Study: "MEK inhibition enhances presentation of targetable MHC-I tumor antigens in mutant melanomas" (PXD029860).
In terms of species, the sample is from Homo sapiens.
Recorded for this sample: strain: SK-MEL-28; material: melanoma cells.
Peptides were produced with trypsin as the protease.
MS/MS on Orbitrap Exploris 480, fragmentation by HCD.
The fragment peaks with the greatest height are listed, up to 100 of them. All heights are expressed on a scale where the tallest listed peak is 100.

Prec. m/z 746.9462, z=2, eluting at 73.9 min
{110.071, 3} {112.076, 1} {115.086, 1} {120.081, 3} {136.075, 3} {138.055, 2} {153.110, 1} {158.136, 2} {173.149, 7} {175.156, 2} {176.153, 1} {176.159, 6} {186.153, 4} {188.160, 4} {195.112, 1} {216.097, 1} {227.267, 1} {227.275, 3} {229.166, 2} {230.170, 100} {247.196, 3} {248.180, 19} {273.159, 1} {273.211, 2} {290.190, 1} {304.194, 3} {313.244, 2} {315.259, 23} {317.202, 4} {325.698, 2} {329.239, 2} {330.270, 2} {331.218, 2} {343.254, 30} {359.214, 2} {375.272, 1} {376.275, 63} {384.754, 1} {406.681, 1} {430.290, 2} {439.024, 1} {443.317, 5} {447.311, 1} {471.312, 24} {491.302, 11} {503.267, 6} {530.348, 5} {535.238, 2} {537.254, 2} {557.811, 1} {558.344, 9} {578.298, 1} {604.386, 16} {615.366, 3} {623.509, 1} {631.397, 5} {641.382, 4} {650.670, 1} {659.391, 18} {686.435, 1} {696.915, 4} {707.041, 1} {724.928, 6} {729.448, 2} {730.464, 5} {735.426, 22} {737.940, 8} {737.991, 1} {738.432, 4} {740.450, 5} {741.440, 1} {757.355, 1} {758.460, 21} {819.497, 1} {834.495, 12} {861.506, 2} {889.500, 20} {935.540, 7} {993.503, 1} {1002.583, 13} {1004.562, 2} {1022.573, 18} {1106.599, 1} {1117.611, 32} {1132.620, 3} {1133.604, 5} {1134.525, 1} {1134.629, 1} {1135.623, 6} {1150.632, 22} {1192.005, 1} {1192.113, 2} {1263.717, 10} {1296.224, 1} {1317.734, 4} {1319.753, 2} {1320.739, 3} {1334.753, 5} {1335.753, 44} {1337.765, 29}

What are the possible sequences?
[+229.1629]-IQSTVMLDK[+229.1629]
Estimated probability: 0.99
Not ruled out: none in contention

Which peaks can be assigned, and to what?
- 230.17: intact tag
- 376.28: y1
- 1117.61: b8
- 343.25: b1
- 471.31: b2
- 315.26: a1
- 735.43: y4
- 1150.63: y8
- 758.46: b5
- 889.50: b6
- 659.39: b4
- 1022.57: y7
- 604.39: y3
- 1002.58: b7
- 834.50: y5
- 491.30: y2
- 558.34: b3
- 737.94: precursor-H2O²⁺
- 935.54: y6
- 1133.60: y8-NH3
- 530.35: a3
- 740.45: b5-H2O
- 631.40: a4
- 443.32: a2
- 730.46: a5
- 738.43: precursor-NH3²⁺
- 641.38: b4-H2O
- 1132.62: y8-H2O
- 359.21: y4-H2O²⁺
- 1004.56: y7-H2O
- 861.51: a6
- 216.10: internal QS
- 741.44: b5-NH3

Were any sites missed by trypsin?
Zero missed sites.